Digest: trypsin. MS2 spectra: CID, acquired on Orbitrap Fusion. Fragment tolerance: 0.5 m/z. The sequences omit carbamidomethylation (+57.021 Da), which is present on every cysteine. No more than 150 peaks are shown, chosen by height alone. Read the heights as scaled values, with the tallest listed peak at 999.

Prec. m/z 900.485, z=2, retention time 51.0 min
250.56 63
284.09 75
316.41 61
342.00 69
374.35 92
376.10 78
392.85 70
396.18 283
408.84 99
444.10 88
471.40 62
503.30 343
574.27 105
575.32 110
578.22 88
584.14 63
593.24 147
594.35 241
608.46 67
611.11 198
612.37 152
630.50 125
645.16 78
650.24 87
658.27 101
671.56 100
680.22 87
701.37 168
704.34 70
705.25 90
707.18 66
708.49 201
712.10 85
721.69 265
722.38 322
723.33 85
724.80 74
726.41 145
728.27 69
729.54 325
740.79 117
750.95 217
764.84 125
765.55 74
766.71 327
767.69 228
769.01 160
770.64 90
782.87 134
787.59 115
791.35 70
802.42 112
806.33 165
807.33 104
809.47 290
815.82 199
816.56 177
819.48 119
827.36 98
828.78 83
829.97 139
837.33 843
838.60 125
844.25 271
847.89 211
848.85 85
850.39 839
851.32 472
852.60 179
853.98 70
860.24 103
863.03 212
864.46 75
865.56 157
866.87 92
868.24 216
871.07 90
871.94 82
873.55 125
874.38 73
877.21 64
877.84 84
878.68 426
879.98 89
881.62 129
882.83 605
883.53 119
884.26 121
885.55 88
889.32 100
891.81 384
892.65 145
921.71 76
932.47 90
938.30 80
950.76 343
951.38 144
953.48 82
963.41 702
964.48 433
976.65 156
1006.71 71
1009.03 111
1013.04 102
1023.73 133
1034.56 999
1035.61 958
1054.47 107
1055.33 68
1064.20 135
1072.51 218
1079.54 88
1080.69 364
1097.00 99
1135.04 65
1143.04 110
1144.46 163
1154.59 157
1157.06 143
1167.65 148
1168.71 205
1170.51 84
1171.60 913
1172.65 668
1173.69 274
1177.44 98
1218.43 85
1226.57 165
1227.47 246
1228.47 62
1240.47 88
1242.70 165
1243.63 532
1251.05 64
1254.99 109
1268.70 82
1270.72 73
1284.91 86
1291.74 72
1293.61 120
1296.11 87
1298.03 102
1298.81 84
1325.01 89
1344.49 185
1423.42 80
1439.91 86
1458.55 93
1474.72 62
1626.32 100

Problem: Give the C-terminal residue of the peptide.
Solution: R = arginine.

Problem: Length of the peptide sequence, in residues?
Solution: 19 residues in total.

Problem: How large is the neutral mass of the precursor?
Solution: 1798.955 Da; that is (m/z − 1.00728) times 2.

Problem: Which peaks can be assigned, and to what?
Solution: 503.30 = y5; 574.27 = y6 +A; 850.39 = y8 +EF; 963.41 = y9 +L; 1034.56 = y10 +A; 1171.60 = y11 +H; 1242.70 = y12 +A; 729.54 = y15++ +GGT; 837.33 = b10; 1079.54 = b12 +LE; 1226.57 = b13 +F; 704.34 = y7-NH3; 819.48 = b10-H2O; 932.47 = b11-H2O; 891.81 = precursor-H2O++; 851.32 = y8 13C; 964.48 = y9 13C; 1172.65 = y11 13C

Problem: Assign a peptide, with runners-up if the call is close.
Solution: IGTAGGTAHALEFAGSAIR
Match confidence: 99%
Other candidates: -

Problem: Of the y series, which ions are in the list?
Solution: y5, y6, y8, y9, y10, y11, y12 and y15.